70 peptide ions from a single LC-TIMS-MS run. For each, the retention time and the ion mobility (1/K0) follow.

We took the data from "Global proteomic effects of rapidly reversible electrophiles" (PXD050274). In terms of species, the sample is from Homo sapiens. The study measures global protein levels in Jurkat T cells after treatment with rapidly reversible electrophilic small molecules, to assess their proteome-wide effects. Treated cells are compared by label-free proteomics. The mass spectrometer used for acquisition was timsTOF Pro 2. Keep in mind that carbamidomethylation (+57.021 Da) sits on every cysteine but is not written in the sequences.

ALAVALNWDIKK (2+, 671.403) RT 35.1 min; 1/K0 = 0.998
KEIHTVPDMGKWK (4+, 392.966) RT 22.6 min; 1/K0 = 0.749
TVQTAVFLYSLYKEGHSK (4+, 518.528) RT 37.1 min; 1/K0 = 0.794
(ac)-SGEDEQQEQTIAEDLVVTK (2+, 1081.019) RT 39.1 min; 1/K0 = 1.206
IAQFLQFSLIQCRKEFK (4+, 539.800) RT 38.1 min; 1/K0 = 0.786
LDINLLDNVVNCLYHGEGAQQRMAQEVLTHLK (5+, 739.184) RT 51.3 min; 1/K0 = 0.941
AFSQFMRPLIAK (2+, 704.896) RT 35.1 min; 1/K0 = 1.030
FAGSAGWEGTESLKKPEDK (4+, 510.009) RT 24.9 min; 1/K0 = 0.824
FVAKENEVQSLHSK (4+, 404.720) RT 19.2 min; 1/K0 = 0.765
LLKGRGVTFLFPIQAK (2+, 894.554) RT 35.9 min; 1/K0 = 1.173
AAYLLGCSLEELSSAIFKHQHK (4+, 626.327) RT 44.9 min; 1/K0 = 0.809
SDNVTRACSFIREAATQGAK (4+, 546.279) RT 30.0 min; 1/K0 = 0.858
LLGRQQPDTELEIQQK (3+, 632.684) RT 26.4 min; 1/K0 = 0.867
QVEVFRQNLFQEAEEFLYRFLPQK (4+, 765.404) RT 56.7 min; 1/K0 = 0.954
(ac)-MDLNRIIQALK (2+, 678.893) RT 50.3 min; 1/K0 = 1.027
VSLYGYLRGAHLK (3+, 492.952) RT 31.5 min; 1/K0 = 0.754
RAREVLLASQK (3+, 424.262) RT 16.9 min; 1/K0 = 0.771
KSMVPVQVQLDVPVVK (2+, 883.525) RT 36.6 min; 1/K0 = 1.125
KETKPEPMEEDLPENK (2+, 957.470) RT 20.7 min; 1/K0 = 1.115
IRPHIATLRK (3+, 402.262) RT 16.7 min; 1/K0 = 0.739
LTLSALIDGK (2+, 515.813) RT 40.2 min; 1/K0 = 0.848
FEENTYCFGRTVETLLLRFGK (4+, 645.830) RT 48.4 min; 1/K0 = 0.871
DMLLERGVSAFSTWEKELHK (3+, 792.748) RT 43.1 min; 1/K0 = 1.014
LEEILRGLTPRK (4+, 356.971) RT 28.4 min; 1/K0 = 0.727
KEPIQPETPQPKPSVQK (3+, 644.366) RT 19.2 min; 1/K0 = 0.929
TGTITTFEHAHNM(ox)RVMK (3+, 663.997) RT 21.7 min; 1/K0 = 0.908
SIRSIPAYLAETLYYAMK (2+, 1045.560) RT 49.9 min; 1/K0 = 1.233
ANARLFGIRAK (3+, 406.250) RT 22.2 min; 1/K0 = 0.722
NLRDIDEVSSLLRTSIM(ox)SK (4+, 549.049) RT 39.4 min; 1/K0 = 0.853
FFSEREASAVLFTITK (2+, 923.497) RT 41.8 min; 1/K0 = 1.157
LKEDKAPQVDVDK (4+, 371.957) RT 18.1 min; 1/K0 = 0.706
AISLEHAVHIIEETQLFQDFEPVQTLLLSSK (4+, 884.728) RT 55.2 min; 1/K0 = 0.930
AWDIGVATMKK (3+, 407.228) RT 29.8 min; 1/K0 = 0.741
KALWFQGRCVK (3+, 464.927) RT 23.9 min; 1/K0 = 0.777
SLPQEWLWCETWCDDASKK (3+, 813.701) RT 41.4 min; 1/K0 = 0.949
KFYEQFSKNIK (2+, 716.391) RT 23.9 min; 1/K0 = 1.014
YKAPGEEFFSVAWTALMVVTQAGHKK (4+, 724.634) RT 55.2 min; 1/K0 = 0.959
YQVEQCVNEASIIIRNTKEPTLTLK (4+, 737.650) RT 38.0 min; 1/K0 = 0.979
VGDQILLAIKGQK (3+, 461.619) RT 32.3 min; 1/K0 = 0.791
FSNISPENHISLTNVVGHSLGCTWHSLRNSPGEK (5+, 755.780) RT 35.4 min; 1/K0 = 0.976
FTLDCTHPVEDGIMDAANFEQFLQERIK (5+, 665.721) RT 49.0 min; 1/K0 = 0.919
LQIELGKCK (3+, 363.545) RT 24.7 min; 1/K0 = 0.731
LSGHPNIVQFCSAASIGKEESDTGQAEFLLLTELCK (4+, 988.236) RT 44.4 min; 1/K0 = 1.178
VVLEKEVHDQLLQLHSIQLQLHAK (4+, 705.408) RT 37.7 min; 1/K0 = 0.944
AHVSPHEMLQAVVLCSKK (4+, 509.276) RT 29.2 min; 1/K0 = 0.833
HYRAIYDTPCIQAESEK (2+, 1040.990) RT 24.9 min; 1/K0 = 1.155
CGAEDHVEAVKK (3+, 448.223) RT 14.1 min; 1/K0 = 0.736
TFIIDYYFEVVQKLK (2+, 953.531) RT 51.3 min; 1/K0 = 1.244
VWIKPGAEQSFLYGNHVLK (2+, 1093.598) RT 33.8 min; 1/K0 = 1.224
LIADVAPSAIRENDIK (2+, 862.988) RT 29.9 min; 1/K0 = 1.131
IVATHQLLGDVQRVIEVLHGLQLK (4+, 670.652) RT 50.8 min; 1/K0 = 0.948
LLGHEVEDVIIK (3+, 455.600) RT 31.5 min; 1/K0 = 0.742
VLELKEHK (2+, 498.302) RT 16.3 min; 1/K0 = 0.844
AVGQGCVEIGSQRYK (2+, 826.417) RT 22.1 min; 1/K0 = 1.107
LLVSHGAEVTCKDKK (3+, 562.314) RT 16.1 min; 1/K0 = 0.865
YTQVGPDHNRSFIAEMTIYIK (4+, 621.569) RT 38.7 min; 1/K0 = 0.857
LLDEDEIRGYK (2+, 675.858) RT 26.5 min; 1/K0 = 0.990
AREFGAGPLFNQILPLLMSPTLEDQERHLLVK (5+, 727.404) RT 50.6 min; 1/K0 = 0.954
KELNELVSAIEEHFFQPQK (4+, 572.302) RT 46.3 min; 1/K0 = 0.812
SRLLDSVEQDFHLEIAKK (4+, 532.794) RT 37.1 min; 1/K0 = 0.804
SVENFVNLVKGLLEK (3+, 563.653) RT 51.5 min; 1/K0 = 0.841
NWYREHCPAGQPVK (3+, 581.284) RT 19.7 min; 1/K0 = 0.834
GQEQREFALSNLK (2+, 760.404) RT 27.6 min; 1/K0 = 1.050
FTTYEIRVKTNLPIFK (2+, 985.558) RT 41.7 min; 1/K0 = 1.166
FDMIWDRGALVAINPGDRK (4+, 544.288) RT 38.3 min; 1/K0 = 0.856
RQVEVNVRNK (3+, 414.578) RT 13.9 min; 1/K0 = 0.719
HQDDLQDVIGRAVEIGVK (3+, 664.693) RT 39.3 min; 1/K0 = 0.955
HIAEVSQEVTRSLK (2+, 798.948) RT 24.1 min; 1/K0 = 1.114
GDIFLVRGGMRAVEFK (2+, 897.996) RT 34.0 min; 1/K0 = 1.177
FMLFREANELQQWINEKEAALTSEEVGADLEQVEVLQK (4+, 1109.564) RT 51.6 min; 1/K0 = 1.264